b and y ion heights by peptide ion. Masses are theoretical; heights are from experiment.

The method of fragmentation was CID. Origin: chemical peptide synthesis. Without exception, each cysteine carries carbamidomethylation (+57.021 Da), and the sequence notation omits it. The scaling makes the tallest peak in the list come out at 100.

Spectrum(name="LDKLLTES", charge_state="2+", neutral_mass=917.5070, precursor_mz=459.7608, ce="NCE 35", masses=[229.118,235.092,336.140,342.718,345.705,357.213,403.219,407.239,449.224,470.297,562.308,583.381,684.429,690.403,805.430,813.472], heights=[26,9,66,3,3,12,10,57,15,13,15,100,29,51,22,41], ion=["b2","y2","y3","b6^2+","y6^2+","b3","y7^2+","b7^2+","y4","b4","y5","b5","b6","y6","y7","b7"])

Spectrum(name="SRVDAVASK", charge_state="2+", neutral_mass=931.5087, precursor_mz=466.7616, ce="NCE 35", masses=[147.113,234.145,244.140,305.182,314.674,343.209,350.193,393.709,404.250,423.246,458.236,475.287,529.273,590.314,628.341,689.383,699.378,786.410], heights=[9,25,4,20,2,1,2,4,3,2,100,22,14,3,48,9,72,38], ion=["y1","y2","b2","y3","b6^2+","b3","b7^2+","b8^2+","y4","y8^2+","b4","y5","b5","y6","b6","y7","b7","b8"])

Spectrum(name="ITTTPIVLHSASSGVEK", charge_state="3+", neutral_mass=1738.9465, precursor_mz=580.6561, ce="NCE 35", masses=[215.139,488.795,567.830,662.367,712.891,763.415,764.378,813.938,976.583,1063.615], heights=[5,7,4,18,11,100,16,16,4,4], ion=["b2","b9^2+","b11^2+","y13^2+","y14^2+","y15^2+","y8","y16^2+","b9","b10"])

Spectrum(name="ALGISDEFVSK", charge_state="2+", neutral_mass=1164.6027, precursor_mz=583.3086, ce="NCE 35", masses=[185.128,234.145,242.150,333.213,355.234,442.266,480.282,491.248,547.790,557.293,609.324,686.336,724.351,811.383,833.404,924.467,932.472,981.489,1019.504], heights=[9,5,12,2,17,4,4,5,7,2,3,2,13,100,2,6,9,68,2], ion=["b2","y2","b3","y3","b4","b5","y4","y9^2+","y10^2+","b6","y5","b7","y6","y7","b8","y8","b9","y9","b10"])

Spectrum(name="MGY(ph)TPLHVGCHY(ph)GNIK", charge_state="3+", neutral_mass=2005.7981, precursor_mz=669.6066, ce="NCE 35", masses=[406.179,431.261,432.099,440.675,486.194,490.209,514.705,518.720,533.147,564.239,598.735,630.199,632.768,674.291,689.310,737.837,743.283,788.779,811.350,874.312,880.342,909.875,930.854,938.386,979.411,1028.402,1127.470], heights=[2,2,8,4,15,2,11,2,10,12,3,4,69,2,4,50,3,18,2,8,6,26,7,100,3,7,3], ion=["y6^2+","y4","b3","b7^2+","y7^2+","b8^2+","y8^2+","b9^2+","b4","y9^2+","b10^2+","b5","y10^2+","y5","y11^2+","y12^2+","b6","b12^2+","y6","b14^2+","b7","y14^2+","b15^2+","y15^2+","b8","y8","y9"])

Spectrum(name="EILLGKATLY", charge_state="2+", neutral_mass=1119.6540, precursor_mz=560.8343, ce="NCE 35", masses=[182.081,243.134,295.165,356.218,383.229,396.213,413.755,439.771,467.250,469.302,470.297,526.324,595.345,652.366,654.419,725.456,765.451,826.503,878.535,939.587], heights=[21,12,10,16,2,3,1,26,3,16,9,3,8,100,2,2,32,7,28,23], ion=["y1","b2","y2","b3","y7^2+","y3","b8^2+","y8^2+","y4","b4","b9^2+","b5","y5","y6","b6","b7","y7","b8","y8","b9"])

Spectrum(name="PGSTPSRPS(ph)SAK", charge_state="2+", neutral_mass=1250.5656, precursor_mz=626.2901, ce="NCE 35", masses=[569.233,577.764,683.347,909.419], heights=[4,100,3,2], ion=["y5","y11^2+","b7","y8"])

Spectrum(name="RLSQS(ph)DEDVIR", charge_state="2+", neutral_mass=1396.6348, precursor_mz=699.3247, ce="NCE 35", masses=[270.192,288.203,316.174,326.644,357.224,373.688,387.271,448.679,457.187,485.283,502.298,506.193,521.216,555.727,564.732,612.269,621.274,631.341,652.281,746.368,767.308,896.351,913.366,1011.378,1110.446,1128.457,1223.530,1241.541], heights=[36,10,6,4,6,4,100,31,2,19,30,5,4,9,4,5,3,89,39,44,25,13,58,38,20,23,27,3], ion=["b2","y2","y5^2+","b5^2+","b3","y6^2+","y3","b7^2+","y7^2+","b4","y4","b8^2+","y8^2+","b9^2+","y9^2+","b10^2+","y10^2+","y5","b5","y6","b6","b7","y7","b8","b9","y9","b10","y10"])

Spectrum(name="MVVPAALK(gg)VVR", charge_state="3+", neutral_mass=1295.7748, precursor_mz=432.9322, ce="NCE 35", masses=[175.119,187.132,231.116,274.187,308.200,330.185,364.742,373.256,400.261,462.770,484.306,498.274,512.305,533.840,561.839,569.312,583.374,615.394,682.396,728.478,967.605], heights=[9,3,25,10,9,18,15,18,6,4,53,5,7,100,2,12,45,9,6,2,1], ion=["y1","y3^2+","b2","y2","y4^2+","b3","y5^2+","y3","y6^2+","b8^2+","y8^2+","b5","b9^2+","y9^2+","b10^2+","b6","y10^2+","y4","b7","y5","y8"])

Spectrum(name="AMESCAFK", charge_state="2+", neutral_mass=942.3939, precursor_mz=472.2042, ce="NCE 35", masses=[147.113,203.085,294.181,332.127,365.218,371.165,419.159,436.686,525.249,612.281,650.227,741.324,797.296,872.364], heights=[2,24,4,7,2,1,2,11,3,25,3,100,6,1], ion=["y1","b2","y2","b3","y3","y6^2+","b4","y7^2+","y4","y5","b6","y6","b7","y7"])

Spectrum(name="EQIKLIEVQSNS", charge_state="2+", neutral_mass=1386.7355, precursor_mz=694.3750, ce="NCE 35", masses=[220.093,258.108,307.125,363.231,371.193,427.753,435.183,477.287,499.287,509.282,534.252,541.316,565.824,584.832,612.372,629.854,641.854,663.294,725.456,776.378,854.498,889.463,953.567,1017.557,1081.625,1130.642,1168.657], heights=[5,7,18,2,5,1,69,3,20,9,46,15,12,15,55,42,26,100,69,66,44,23,100,14,44,24,11], ion=["y2","b2","y3","b6^2+","b3","b7^2+","y4","b8^2+","b4","y9^2+","y5","b9^2+","y10^2+","b10^2+","b5","y11^2+","b11^2+","y6","b6","y7","b7","y8","b8","y9","b9","y10","b10"])

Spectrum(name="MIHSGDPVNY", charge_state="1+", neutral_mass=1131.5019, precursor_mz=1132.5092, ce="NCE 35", masses=[382.191,469.223,492.245,526.244,607.272,641.271,664.294,738.324,751.326,837.392,888.385,951.435,1001.469], heights=[9,6,11,3,2,100,2,3,8,43,58,60,2], ion=["b3","b4","y4","b5","y5","b6","y6","b7","y7","b8","y8","b9","y9"])